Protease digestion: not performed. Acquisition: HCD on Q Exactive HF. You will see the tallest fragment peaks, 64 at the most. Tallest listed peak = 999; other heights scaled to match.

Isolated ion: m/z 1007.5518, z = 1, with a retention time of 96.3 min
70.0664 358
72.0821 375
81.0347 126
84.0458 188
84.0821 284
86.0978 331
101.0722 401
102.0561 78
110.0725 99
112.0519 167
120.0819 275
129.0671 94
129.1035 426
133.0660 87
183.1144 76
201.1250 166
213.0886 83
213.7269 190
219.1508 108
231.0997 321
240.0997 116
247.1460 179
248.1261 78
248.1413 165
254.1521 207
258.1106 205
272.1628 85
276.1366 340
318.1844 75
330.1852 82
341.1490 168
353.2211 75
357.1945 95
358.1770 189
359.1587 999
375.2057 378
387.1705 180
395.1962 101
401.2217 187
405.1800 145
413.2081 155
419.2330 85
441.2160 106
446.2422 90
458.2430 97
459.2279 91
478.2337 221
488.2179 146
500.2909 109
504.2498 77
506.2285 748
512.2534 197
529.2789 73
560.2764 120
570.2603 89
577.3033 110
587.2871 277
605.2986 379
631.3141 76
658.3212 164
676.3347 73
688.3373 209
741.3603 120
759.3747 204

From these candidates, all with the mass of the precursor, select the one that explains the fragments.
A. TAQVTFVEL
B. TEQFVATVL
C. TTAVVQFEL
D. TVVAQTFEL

Candidate B.

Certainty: 99%
Fragment ions: 72.0821: imm. V | 84.0458: imm. E-H2O | 86.0978: imm. L/I | 101.0722: imm. Q | 102.0561: imm. E | 120.0819: imm. F | 231.0997: b2 | 254.1521: internal VAT-H2O | 272.1628: internal VAT | 318.1844: internal FVA | 359.1587: b3 | 375.2057: internal QFV | 387.1705: internal EQF-H2O | 405.1800: internal EQF | 419.2330: internal FVAT | 446.2422: internal QFVA | 478.2337: a4 | 488.2179: b4-H2O | 504.2498: internal EQFV | 506.2285: b4 | 577.3033: a5 | 587.2871: b5-H2O | 605.2986: b5 | 658.3212: b6-H2O | 676.3347: b6 | 759.3747: b7-H2O